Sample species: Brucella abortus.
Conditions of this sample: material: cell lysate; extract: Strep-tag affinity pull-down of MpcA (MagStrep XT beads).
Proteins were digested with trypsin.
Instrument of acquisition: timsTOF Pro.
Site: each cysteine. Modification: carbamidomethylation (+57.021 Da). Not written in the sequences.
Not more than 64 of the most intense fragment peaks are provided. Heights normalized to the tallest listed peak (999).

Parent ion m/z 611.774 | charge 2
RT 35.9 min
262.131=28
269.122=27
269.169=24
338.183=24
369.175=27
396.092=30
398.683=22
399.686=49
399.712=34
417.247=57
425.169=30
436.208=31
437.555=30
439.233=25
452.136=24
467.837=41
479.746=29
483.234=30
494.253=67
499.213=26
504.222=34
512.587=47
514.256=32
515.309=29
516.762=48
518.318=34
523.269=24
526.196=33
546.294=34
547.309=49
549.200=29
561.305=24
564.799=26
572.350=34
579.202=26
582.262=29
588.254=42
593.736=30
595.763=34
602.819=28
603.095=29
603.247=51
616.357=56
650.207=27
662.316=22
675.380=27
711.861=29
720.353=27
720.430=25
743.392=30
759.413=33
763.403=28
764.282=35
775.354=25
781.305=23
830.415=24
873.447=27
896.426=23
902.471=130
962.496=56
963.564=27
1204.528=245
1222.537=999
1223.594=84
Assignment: M[Oxidation]SDQEQAEIR
Match confidence: possible, 60%
Fragment assignments: {"417.247": "y3", "603.247": "p-17(2+)", "873.447": "y7", "1222.537": "p"}